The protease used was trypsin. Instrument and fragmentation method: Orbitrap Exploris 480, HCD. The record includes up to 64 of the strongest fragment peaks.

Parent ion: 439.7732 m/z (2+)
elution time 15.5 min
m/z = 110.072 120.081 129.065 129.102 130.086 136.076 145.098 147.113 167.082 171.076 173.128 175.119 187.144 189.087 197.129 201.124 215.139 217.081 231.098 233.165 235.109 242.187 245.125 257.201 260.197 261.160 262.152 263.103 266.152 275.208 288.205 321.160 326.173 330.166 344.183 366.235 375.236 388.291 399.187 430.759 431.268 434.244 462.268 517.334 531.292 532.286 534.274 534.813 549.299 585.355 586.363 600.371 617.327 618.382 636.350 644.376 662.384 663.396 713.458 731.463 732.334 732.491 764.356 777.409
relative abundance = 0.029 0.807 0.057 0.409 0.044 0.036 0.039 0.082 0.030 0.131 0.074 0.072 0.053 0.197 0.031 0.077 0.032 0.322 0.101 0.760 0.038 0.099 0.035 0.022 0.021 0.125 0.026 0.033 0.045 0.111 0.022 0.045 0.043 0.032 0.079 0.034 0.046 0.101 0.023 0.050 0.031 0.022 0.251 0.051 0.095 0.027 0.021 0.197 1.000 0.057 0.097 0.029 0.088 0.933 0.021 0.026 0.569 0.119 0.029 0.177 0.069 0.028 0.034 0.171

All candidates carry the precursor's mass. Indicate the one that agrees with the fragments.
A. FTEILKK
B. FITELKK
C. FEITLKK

The answer is B.

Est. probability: 99%
Matched peaks: immonium F (120.081), y1-H2O+ (129.102), y1-NH3+ (130.086), y1+ (147.113), a2+ (233.165), b2+ (261.160), y2+ (275.208), int. ITE-H2O (326.173), int. ITE (344.183), y6++ (366.235), y3+ (388.291), y4+ (517.334), y5-H2O+ (600.371), y5+ (618.382), y6-H2O+ (713.458), y6+ (731.463)
Apparently also in the isolation window: TDISSLSR (2+), giving y1+ (175.119), b2+ (217.081), y2+ (262.152), b3+ (330.166), y3+ (375.236), y4+ (462.268), y5+ (549.299), y6+ (662.384), y7+ (777.409)